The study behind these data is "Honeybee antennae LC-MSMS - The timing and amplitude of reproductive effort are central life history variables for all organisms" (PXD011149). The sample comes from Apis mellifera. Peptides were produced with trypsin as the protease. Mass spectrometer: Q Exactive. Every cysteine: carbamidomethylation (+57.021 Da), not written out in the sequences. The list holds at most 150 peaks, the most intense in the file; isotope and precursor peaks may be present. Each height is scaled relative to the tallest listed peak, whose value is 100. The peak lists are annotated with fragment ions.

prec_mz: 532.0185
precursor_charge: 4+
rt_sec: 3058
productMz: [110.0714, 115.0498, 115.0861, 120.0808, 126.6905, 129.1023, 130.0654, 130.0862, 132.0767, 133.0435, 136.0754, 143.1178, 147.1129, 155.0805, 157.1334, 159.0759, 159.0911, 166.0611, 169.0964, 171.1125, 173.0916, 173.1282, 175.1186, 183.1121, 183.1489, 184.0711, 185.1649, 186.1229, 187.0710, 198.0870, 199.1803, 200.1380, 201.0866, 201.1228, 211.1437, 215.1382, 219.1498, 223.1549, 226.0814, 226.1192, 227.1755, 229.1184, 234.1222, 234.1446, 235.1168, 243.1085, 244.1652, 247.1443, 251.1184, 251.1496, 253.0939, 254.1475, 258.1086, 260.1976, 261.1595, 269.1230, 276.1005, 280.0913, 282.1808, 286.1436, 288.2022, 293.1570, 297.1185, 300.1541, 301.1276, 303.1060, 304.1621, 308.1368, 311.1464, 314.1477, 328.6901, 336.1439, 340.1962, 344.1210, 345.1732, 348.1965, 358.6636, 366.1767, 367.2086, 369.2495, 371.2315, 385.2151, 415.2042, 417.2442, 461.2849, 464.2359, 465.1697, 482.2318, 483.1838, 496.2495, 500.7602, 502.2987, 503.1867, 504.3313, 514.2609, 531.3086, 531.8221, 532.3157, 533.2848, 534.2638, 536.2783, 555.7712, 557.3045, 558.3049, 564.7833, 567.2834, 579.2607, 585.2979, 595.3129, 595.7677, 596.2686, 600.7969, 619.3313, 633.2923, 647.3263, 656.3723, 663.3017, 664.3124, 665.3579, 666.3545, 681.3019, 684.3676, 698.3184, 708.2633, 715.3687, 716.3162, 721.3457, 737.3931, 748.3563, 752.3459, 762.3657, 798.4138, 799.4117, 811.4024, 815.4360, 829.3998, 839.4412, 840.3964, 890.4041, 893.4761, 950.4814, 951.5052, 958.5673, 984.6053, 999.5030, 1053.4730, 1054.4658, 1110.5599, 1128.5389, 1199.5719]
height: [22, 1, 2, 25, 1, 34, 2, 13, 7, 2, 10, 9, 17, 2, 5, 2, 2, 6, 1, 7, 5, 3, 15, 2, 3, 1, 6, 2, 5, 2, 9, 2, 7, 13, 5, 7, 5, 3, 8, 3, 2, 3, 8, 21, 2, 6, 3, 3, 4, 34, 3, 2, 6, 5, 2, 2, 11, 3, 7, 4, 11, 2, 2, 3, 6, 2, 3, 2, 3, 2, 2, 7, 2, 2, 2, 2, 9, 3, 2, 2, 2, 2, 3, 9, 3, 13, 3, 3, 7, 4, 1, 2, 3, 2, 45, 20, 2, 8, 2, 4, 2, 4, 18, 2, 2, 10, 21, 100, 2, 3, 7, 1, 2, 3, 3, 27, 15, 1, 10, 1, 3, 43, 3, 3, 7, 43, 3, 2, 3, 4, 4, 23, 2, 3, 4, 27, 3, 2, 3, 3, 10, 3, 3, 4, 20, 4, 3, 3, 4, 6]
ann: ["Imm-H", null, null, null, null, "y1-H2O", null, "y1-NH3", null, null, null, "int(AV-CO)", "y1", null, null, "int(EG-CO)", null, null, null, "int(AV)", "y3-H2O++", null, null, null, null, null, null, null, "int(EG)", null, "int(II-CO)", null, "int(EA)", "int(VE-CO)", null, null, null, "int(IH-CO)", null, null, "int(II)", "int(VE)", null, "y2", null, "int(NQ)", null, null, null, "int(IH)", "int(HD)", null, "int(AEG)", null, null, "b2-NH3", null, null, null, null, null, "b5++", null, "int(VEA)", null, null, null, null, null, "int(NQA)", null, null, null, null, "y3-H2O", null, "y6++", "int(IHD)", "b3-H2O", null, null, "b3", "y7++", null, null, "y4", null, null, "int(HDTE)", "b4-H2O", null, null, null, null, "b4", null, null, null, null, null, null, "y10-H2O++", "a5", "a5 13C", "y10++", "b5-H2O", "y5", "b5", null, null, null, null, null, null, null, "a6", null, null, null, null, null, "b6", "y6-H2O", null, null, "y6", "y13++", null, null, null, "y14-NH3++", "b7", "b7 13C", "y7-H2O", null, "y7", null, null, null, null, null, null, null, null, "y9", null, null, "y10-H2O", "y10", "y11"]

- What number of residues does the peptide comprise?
  19 residues long.

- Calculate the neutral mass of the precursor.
  By the relation M = (m/z − 1.00728) × 4, M is 2124.045 Da.

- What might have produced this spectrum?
  ERVEAVNQAEGIIHDTESK, near certain, 99%

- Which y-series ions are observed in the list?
  y1, y2, y4, y5, y6, y7, y9, y10, y11 and y13.